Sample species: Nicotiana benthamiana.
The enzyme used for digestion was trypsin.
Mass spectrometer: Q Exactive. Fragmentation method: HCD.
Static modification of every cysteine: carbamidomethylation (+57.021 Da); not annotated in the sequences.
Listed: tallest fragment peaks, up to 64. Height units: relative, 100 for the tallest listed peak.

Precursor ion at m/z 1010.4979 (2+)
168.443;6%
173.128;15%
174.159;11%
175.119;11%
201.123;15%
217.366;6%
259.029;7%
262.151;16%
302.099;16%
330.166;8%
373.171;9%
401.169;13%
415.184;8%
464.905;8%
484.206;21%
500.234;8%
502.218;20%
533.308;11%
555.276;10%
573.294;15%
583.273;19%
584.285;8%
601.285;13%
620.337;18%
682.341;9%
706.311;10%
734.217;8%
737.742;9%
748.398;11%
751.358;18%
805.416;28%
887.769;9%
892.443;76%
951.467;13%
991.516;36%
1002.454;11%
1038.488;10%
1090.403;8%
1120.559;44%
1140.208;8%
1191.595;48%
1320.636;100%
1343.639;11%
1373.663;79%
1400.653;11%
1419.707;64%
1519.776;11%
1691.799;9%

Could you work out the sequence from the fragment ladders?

The precursor's neutral mass is 2018.981 Da, given m/z 1010.4979 and charge 2+.

From a start of water plus a proton (19.018), the y ions read from the C-terminal end:
y1 175.119: +156.101 = R
y2 262.151: +87.032 = S
y? 533.308: +271.157 = an unresolved gap
y? 620.337: +87.029 = S
y? 748.398: +128.061 = Q
y? 805.416: +57.018 = G
y? 892.443: +87.027 = S
y? 991.516: +99.073 = V
y? 1120.559: +129.043 = E
y? 1191.595: +71.036 = A
y? 1320.636: +129.041 = E
y? 1419.707: +99.071 = V
From: last y ion; to: whole peptide (MH+); difference: 600.28 = an unresolved gap

b series read N-terminus first; origin at a proton (1.007):
b2 201.123: +200.116 = a gap consistent with L/I + S, or T + V
b3 330.166: +129.043 = E
b5 502.218: +172.052 = a gap consistent with D + G
b6 601.285: +99.067 = V
b? 1400.653: +799.368 = an unresolved gap

Putting the steps together: [200.116]E[172.052]VVEAEVSGQS[271.157]SR. This is not a full sequence.

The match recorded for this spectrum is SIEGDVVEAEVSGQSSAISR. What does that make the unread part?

200.116 = SI (calculated 200.116)
172.052 = GD (calculated 172.048)
271.157 = SAI (calculated 271.153)
The whole peptide comes to 2018.976 Da, against 2018.981 measured.

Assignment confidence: 0.99
Peak labels:
175.12	y1 +R
262.15	y2 +S
533.31	y5 +SAI
620.34	y6 +S
748.40	y7 +Q
805.42	y8 +G
892.44	y9 +S
991.52	y10 +V
1120.56	y11 +E
1191.60	y12 +A
1320.64	y13 +E
1419.71	y14 +V
201.12	b2 +SI
330.17	b3 +E
502.22	b5 +GD
601.29	b6 +V
1400.65	b14
484.21	b5-H2O
583.27	b6-H2O
682.34	b7-H2O
173.13	a2
302.10	internal EGD
373.17	internal EVSG
401.17	internal EGDV
415.18	internal IEGD